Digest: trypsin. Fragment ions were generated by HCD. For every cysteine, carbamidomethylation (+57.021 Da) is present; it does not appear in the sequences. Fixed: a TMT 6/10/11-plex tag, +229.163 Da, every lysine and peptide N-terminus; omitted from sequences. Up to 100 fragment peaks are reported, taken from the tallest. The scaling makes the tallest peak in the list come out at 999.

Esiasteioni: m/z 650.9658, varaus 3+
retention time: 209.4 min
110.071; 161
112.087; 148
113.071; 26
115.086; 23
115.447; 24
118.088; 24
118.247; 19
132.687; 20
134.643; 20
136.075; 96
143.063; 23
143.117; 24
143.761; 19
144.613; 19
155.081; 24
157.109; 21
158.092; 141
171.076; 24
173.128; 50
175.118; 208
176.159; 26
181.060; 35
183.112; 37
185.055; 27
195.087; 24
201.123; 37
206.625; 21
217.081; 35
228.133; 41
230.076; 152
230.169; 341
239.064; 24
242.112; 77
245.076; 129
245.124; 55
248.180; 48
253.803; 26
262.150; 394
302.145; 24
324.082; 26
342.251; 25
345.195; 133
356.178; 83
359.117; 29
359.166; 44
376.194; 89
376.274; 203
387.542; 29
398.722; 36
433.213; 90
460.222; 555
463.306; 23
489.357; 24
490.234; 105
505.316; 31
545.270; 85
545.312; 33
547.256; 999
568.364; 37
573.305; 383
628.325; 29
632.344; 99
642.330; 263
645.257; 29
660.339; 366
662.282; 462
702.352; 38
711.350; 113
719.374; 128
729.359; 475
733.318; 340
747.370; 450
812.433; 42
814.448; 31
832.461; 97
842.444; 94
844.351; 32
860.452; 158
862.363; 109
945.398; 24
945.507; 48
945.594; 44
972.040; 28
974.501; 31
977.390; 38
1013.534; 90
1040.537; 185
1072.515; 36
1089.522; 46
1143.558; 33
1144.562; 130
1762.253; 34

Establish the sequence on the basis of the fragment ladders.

Since the precursor at m/z 650.9658 has charge 3+, its neutral mass is 1949.876 Da.

y series, C-terminal residue first, counted from water plus a proton (19.018):
y1 175.118: +156.100 = R
y2 262.150: +87.032 = S
y? 376.194: +114.044 = tentatively N, or G + G
y? 433.213: +57.019 = G
y? 490.234: +57.021 = G
y? 547.256: +57.022 = G
y? 662.282: +115.026 = D
y? 733.318: +71.036 = A
y? 862.363: +129.045 = E
y? 977.390: +115.027 = D
End of the y ladder to MH+: 973.49 = a stretch of undetermined residues

b fragments, read from the N-terminus, starting with one proton (1.007):
b1 345.195: +344.188 = D with the terminal +229.16
b2 460.222: +115.027 = D
b3 573.305: +113.083 = L/I
b4 660.339: +87.034 = S
b5 747.370: +87.031 = S
b6 860.452: +113.082 = L/I
b7 974.501: +114.049 = N
b8 1089.522: +115.021 = D

Putting the steps together: DDLSSLNDEADGGG{114.044}SR. This is not a full sequence. Mass does not tell L from I, so L stands for either.

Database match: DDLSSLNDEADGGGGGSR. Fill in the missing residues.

GG weighs 114.043, for the gap of 114.044.
The peptide's calculated mass is 1949.877 Da.

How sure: 0.99
Identified fragments:
mz,ion
112.087,imm(R-17)
157.109,y1-18
158.092,y1-17
173.128,int LS-28
175.118,y1
183.112,int LS-18
201.123,int LS
217.081,int DE-28
228.133,int LN
230.076,int ND
230.169,whole tag
245.076,int DE
245.124,y2-17
262.150,y2
302.145,y3-17
345.195,b1
359.117,int NDE
359.166,y4-17
376.194,y4
433.213,y5
460.222,b2
490.234,y6
545.312,a3
547.256,y7
573.305,b3
632.344,a4
642.330,b4-18
645.257,y8-17
660.339,b4
662.282,y8
719.374,a5
729.359,b5-18
733.318,y9
747.370,b5
832.461,a6
842.444,b6-18
844.351,y10-18
860.452,b6
862.363,y10
974.501,b7
977.390,y11
1089.522,b8